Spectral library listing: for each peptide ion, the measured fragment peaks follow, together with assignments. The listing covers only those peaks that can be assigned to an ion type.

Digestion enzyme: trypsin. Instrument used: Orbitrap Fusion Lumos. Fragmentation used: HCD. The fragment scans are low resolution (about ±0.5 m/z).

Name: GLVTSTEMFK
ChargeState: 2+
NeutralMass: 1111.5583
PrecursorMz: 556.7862
M/Z | relative abundance % | Annotation
171.13 | 24.0 | b2
270.19 | 9.4 | b3
294.16 | 9.8 | y2
371.24 | 4.3 | b4
425.23 | 10.5 | y3
440.27 | 2.4 | b5-H2O
462.83 | 8.1 | y8-H2O++
554.25 | 5.9 | y4
655.37 | 13.1 | y5
656.36 | 3.8 | y5 iso1
724.43 | 2.6 | y6-H2O
742.39 | 41.9 | y6
743.36 | 20.3 | y6 iso1
825.41 | 5.8 | y7-H2O
843.44 | 100.0 | y7
844.43 | 42.8 | y7 iso1
924.53 | 5.2 | y8-H2O
942.50 | 41.4 | y8
943.49 | 21.4 | y8 iso1
Match confidence: high

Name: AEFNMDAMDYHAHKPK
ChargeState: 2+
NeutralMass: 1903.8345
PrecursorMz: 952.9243
M/Z | relative abundance % | Annotation
201.17 | 50.5 | b2
226.27 | 29.6 | y2-H2O
244.31 | 100.0 | y2
348.32 | 30.2 | b3
372.39 | 44.1 | y3
462.27 | 33.3 | b4
509.39 | 39.8 | y4
691.45 | 35.7 | b6-NH3
708.49 | 51.2 | b6
717.57 | 31.9 | y6
779.68 | 50.7 | y13++
880.65 | 54.2 | y7
917.68 | 33.0 | y15++
995.59 | 31.1 | y8
1126.63 | 42.0 | y9
1197.68 | 50.9 | y10
1198.64 | 35.4 | y10 iso1
1312.71 | 61.2 | y11
1313.66 | 50.0 | y11 iso1
1443.72 | 32.0 | y12
1444.67 | 30.5 | y12 iso1
1661.80 | 31.1 | b14
Match confidence: high

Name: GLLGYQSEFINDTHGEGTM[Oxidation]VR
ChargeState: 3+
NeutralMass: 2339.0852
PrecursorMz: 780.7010
M/Z | relative abundance % | Annotation
171.07 | 54.5 | b2
257.17 | 44.4 | y2-NH3
341.24 | 34.7 | b4
502.27 | 32.8 | y9++
579.36 | 39.9 | y5
673.47 | 35.5 | y12++
701.37 | 45.6 | b7-H2O
747.14 | 77.8 | y13++
765.41 | 82.5 | y7
766.36 | 33.2 | y7 iso1
902.55 | 86.5 | y8
903.50 | 61.4 | y8 iso1
918.96 | 70.5 | y16++
1000.89 | 43.3 | y17++
1003.59 | 41.5 | y9
1004.54 | 32.1 | y9 iso1
1029.29 | 100.0 | y18++
1232.57 | 59.4 | y11
1233.61 | 34.7 | y11 iso1
Match confidence: high

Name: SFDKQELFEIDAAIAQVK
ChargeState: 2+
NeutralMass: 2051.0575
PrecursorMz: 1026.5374
M/Z | relative abundance % | Annotation
207.14 | 35.1 | a2
246.19 | 37.2 | y2
357.22 | 37.7 | y3-NH3
445.28 | 100.0 | y4
446.23 | 39.2 | y4 iso1
541.39 | 27.6 | y5-NH3
558.34 | 39.7 | y5
589.22 | 31.1 | b5-NH3
606.25 | 62.1 | b5
607.40 | 30.1 | b5 iso1
629.38 | 41.0 | y6
712.60 | 32.8 | b12++
735.34 | 71.5 | b6
736.34 | 43.5 | b6 iso1
815.40 | 30.6 | y8
830.41 | 27.9 | b7-H2O
848.45 | 53.5 | b7
928.45 | 67.1 | y9
929.47 | 27.7 | y9 iso1
1057.61 | 67.9 | y10
1058.65 | 36.8 | y10 iso1
1124.65 | 37.3 | b9
1204.77 | 74.3 | y11
1317.80 | 86.7 | y12
1318.83 | 52.0 | y12 iso1
1423.79 | 30.5 | b12
1446.72 | 66.0 | y13
Match confidence: high

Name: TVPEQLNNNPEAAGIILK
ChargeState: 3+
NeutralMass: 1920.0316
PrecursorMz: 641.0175
M/Z | relative abundance % | Annotation
173.16 | 84.2 | a2
201.05 | 31.3 | b2
260.12 | 16.4 | y2
298.15 | 12.9 | b3
373.27 | 20.0 | y3
456.46 | 97.3 | y9++
543.38 | 23.1 | y5
614.47 | 34.2 | y6
615.40 | 10.9 | y6 iso1
685.51 | 65.4 | y7
686.51 | 15.7 | y7 iso1
796.53 | 17.3 | y8-H2O
814.58 | 28.5 | y8
861.25 | 19.3 | y16++
911.59 | 100.0 | y9
912.61 | 50.7 | y9 iso1
Match confidence: high

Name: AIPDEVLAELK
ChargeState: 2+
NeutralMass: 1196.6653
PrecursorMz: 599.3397
M/Z | relative abundance % | Annotation
157.07 | 22.3 | a2
185.10 | 9.5 | b2
260.18 | 8.7 | y2
371.29 | 2.2 | y3-H2O
460.33 | 7.4 | y4
461.34 | 1.4 | y4 iso1
507.51 | 100.0 | y9++
526.32 | 2.5 | b5
573.38 | 11.8 | y5
574.33 | 4.7 | y5 iso1
625.38 | 4.7 | b6
626.29 | 1.5 | b6 iso1
672.48 | 7.3 | y6
673.52 | 3.5 | y6 iso1
783.43 | 2.2 | y7-H2O
801.55 | 16.7 | y7
802.54 | 7.1 | y7 iso1
899.61 | 2.2 | y8-NH3
916.55 | 27.4 | y8
917.55 | 14.3 | y8 iso1
1013.65 | 35.7 | y9
1014.62 | 20.0 | y9 iso1
Match confidence: high